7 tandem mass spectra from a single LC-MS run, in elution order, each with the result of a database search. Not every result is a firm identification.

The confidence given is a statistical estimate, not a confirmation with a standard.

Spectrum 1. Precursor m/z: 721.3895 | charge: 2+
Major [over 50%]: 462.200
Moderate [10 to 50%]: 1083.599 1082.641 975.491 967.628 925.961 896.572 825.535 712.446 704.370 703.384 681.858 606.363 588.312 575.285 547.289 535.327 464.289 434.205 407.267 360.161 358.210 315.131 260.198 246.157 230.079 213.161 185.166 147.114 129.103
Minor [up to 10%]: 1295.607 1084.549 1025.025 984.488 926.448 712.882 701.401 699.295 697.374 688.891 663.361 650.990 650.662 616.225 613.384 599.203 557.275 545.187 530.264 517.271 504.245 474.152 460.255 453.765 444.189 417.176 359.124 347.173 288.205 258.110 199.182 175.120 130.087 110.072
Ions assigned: y1+ +K (147.11), y4+ +PGG (358.21), y6+ +RV (613.38), y7+ +V (712.45), y8+ +I (825.54), y9+ +A (896.57), y11+ +DA (1082.64), y13++ +NE (663.36), b2+ +DN (230.08), b3+ +E (359.12), b4+ +D (474.15), b5+ +A (545.19), b6+ +A (616.23), b9+ +IVR (984.49), y1-H2O+ (129.10), y1-NH3+ (130.09), b6-NH3+ (599.20)
Peptide: DNEDAAIVRVPGGK picked at isotope +1
Reliability: 0.90
Mods: none
Molecular formula: C60H101N19O22
Calculated mass: 1439.7369 Da
Measured neutral mass: 1440.764 Da (M+1 peak)
Order not shown by the fragments: P11-G13

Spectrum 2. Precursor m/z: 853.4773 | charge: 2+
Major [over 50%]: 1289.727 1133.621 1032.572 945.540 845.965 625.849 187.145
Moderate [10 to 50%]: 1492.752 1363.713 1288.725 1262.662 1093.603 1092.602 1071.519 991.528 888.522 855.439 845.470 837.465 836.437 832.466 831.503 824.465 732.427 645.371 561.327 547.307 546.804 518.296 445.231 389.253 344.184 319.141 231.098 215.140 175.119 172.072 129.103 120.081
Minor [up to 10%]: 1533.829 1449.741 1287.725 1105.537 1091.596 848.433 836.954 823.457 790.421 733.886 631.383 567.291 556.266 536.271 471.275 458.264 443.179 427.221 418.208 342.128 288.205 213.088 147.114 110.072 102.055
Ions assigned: y1+ +R (175.12), y2+ +L (288.21), y9+ (1091.60), y11+ +PV (1287.73), y13+ +FV (1533.83), y14++ +N (824.47), b2+ +GN (172.07), b3+ +F (319.14), b4+ +V (418.21), b8+ (848.43), Imm-E (102.06), Imm-H (110.07), Imm-F (120.08), y9+ isotope (1092.60), y9+ 2nd isotope (1093.60), y11+ isotope (1288.73)
Peptide: GNFVPVPHAQLQELR picked at isotope +1
Reliability: 0.45
Lower-ranked matches: something else, probability 0.55
Measured neutral mass: 1704.940 Da (M+1 peak)

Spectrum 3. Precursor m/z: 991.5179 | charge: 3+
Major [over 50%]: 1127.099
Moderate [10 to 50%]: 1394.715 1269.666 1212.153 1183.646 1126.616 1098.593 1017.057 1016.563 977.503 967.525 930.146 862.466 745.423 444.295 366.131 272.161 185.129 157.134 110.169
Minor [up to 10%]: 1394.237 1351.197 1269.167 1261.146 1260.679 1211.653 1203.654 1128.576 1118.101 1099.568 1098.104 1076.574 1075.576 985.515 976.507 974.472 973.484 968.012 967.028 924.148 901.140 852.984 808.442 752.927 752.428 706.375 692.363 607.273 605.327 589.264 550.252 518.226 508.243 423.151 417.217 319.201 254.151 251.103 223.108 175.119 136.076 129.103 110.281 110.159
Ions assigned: y3+ +TAK (319.20), y7+ (605.33), y8+ +T (706.38), y10+ +GV (862.47), y11+ +N (976.51), y12+ +V (1075.58), y13+ +K (1203.65), y16++ +KAT (752.43), y20++ (967.53), y21++ +V (1017.06), y22++ +Y (1098.59), y23++ +G (1127.10), y24++ +I (1183.65), y25++ +G (1212.15), y26++ +D (1269.67), y27++ +Y (1351.20), y28++ +S (1394.72), y28+++ (930.15), b2+ +AI (185.13), b3+ +S (272.16), b5+ +YD (550.25), b6+ +G (607.27), y1-H2O+ (129.10), y23-H2O++ (1118.10), y26-NH3++ (1261.15), b3-H2O+ (254.15), b4-H2O+ (417.22), b6-H2O+ (589.26), a2+ (157.13), precursor-H2O+++ (985.52), int. SY-CO (223.11), int. SY (251.10), int. SYD (366.13), int. SYDG (423.15), Imm-Y (136.08), y16++ isotope (752.93), y11+ isotope (977.50), y12+ isotope (1076.57)
Peptide: AISYDGIGYVN(+0.98)DTVKATKVNGVTGSAATAK
Reliability: 0.35
Lower-ranked matches: AISYDGIGYVNDTVKATKVN(+0.98)GVTGSAATAK, probability 0.35; something else, probability 0.30
The fragments leave the site open.
Measured neutral mass: 2971.532 Da

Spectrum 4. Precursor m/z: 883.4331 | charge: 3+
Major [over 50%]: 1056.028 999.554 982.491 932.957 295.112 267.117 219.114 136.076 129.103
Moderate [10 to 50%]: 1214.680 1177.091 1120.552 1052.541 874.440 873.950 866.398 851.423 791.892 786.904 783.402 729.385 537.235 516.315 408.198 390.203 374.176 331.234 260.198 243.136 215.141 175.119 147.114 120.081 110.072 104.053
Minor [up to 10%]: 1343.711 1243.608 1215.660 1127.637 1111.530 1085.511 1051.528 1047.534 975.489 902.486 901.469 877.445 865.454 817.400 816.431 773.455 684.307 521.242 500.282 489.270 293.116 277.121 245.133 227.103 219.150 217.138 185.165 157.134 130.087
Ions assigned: y1+ +K (147.11), y2+ +L (260.20), y3+ +A (331.23), y5+ +NA (516.32), y8+ +SAV (773.46), y9+ +E (902.49), y10+ +P (999.55), y10++ (500.28), y11+ +K (1127.64), y12+ +S (1214.68), y13+ +E (1343.71), y14++ +N (729.39), y15++ +D (786.90), y16++ +E (851.42), y17++ +Y (932.96), y18++ +V (982.49), y19++ +F (1056.03), y20++ +E (1120.55), y21++ +L (1177.09), b2+ +YM (295.11), b3+ +L (408.20), b4+ +E (537.24), b5+ +F (684.31), y1-H2O+ (129.10), y1-NH3+ (130.09), y20-H2O++ (1111.53), a2+ (267.12), int. LE-CO (215.14), int. ML-CO (217.14), int. PE (227.10), int. LE (243.14), int. ML (245.13), int. EF (277.12), int. YE (293.12), int. MLE (374.18), int. LEF (390.20), int. LEFV (489.27), int. MLEF (521.24), Imm-M (104.05), Imm-F (120.08), Imm-Y (136.08)
Peptide: YMLEFVYEDNESKPESAVNAALK picked at isotope +1
Reliability: 0.99
Mods: none
Molecular formula: C118H179N27O40S
Calculated mass: 2646.2523 Da
Measured neutral mass: 2647.277 Da (M+1 peak)
Order not shown by the fragments: Y1-M2, S16-V18, N19-A20

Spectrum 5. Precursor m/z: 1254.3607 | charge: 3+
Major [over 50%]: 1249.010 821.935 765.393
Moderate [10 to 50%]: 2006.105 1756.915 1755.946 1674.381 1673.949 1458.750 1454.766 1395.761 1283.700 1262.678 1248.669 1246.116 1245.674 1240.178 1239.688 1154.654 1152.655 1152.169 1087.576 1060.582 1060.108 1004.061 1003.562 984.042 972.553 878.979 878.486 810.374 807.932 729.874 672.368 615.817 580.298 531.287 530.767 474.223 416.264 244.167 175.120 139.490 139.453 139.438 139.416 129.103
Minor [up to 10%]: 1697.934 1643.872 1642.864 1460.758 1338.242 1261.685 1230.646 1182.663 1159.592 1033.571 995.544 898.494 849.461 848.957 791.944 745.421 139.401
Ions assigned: y1+ +R (175.12), y3+ +QL (416.26), y4+ +D (531.29), y6+ +TI (745.42), y8+ +NL (972.55), y9+ +D (1087.58), y11+ +PV (1283.70), y13+ +GN (1454.77), y14++ +K (791.94), y15++ +N (848.96), y16++ +V (898.49), y18+ +PI (2006.11), y18++ (1003.56), y19++ +L (1060.11), y21++ +AI (1152.17), b8+ (810.37), b9++ +H (474.22), b10++ +I (530.77), b11+ +V (1159.59), b11++ (580.30), b12+ +A (1230.65), b12++ (615.82), b13++ +L (672.37), b14+ +D (1458.75), b14++ (729.87), b15++ +A (765.39), b16+ +I (1642.86), b16++ (821.94), b17+ +L (1755.95), b17++ (878.49), b23++ (1182.66), b24++ +N (1239.69), precursor-NH3+++ (1248.67), y15++ isotope (849.46), y18++ isotope (1004.06), precursor-NH3+++ isotope (1249.01), b16+ isotope (1643.87)
Peptide: AN(-17.03)GREAVEHIVALDAILPIVNKGNPVDNLTIDQLR
Reliability: 0.65
Lower-ranked matches: something else, probability 0.35
Measured neutral mass: 3760.060 Da

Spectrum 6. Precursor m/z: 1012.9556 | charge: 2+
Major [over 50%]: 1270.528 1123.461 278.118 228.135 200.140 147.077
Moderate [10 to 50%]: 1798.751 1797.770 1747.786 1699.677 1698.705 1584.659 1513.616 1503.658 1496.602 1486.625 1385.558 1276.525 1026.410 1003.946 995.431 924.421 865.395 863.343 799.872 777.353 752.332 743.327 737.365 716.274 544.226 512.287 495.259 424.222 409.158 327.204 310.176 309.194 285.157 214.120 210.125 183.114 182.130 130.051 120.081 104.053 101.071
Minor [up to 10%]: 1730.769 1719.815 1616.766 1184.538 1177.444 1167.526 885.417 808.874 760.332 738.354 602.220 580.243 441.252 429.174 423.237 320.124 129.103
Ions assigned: y1+ +Q (147.08), y2+ +M (278.12), y3+ +M (409.16), y6+ +GD(+21.98)L (716.27), y7+ +F (863.34), y8+ +Y (1026.41), y9+ +P (1123.46), y10+ +F (1270.53), y11+ +D (1385.56), y12+ +Q (1513.62), y13+ +A (1584.66), y14+ +N (1698.71), y15+ +V (1797.77), b2+ +QV (228.14), b3+ +V (327.20), b4+ +N (441.25), b5+ +A (512.29), b13+ (1503.66), b15+ +LM (1747.79), y1-NH3+ (130.05), y12-NH3+ (1496.60), b2-H2O+ (210.13), b3-H2O+ (309.19), b3-NH3+ (310.18), b4-H2O+ (423.24), b4-NH3+ (424.22), b5-NH3+ (495.26), b7-H2O+ (737.37), b8-NH3+ (885.42), b13-NH3+ (1486.63), b15-NH3+ (1730.77), a1+ (101.07), a2+ (200.14), precursor-H2O++ (1003.95), int. VN (214.12), int. VNA (285.16), int. NAQD (429.17), Imm-M (104.05), Imm-F (120.08)
Peptide: QVVNAQDFPYFGDLMMQ plus a sodium ion in place of a proton (+21.982 Da), site not determined
Reliability: 0.90
Measured neutral mass: 2023.897 Da

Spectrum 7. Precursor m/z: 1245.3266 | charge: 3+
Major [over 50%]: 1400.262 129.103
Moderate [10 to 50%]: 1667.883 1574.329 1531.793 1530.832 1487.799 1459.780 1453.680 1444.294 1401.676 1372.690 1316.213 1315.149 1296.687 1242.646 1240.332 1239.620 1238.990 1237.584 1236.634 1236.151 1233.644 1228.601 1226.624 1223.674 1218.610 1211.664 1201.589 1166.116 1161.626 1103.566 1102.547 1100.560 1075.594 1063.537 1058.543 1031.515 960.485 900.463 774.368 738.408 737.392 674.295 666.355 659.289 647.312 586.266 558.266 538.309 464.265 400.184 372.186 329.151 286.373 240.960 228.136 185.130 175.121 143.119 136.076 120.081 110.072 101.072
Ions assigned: y1+ +R (175.12), y4+ +AFA (464.27), y11+ (1161.63), y25++ (1316.21), y27++ +PA (1400.26), y30++ +SSS (1530.83), y31++ +S (1574.33), b4+ (329.15), b5+ +A (400.18), b6+ +W (586.27), b27++ (1315.15), a2+ (101.07), a5+ (372.19), a6+ (558.27), precursor-H2O+++ (1238.99), Imm-F (120.08)
Peptide: GAEAAWSSSSPAPLVFGFVGQNSPVKGADILIDAFAR picked at isotope +1
Reliability: 0.85
Lower-ranked matches: something else, probability 0.15
Mods: none
Molecular formula: C170H258N44O51
Calculated mass: 3731.8948 Da
Measured neutral mass: 3732.958 Da (M+1 peak)
Order not shown by the fragments: G1-A4, P11-A12, P13-K26, A28-D33, A34-A36

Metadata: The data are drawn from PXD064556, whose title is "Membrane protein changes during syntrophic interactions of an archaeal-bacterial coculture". Species in the dataset: Nitratidesulfovibrio vulgaris str. Hildenborough and Methanococcus maripaludis S2. Recorded for this sample: material: whole cells; medium: CCMA medium, anaerobic, 37 °C; time: stationary phase. The proteins underwent trypsin digestion. MS instrument: Orbitrap Exploris 480 | fragmentation: HCD.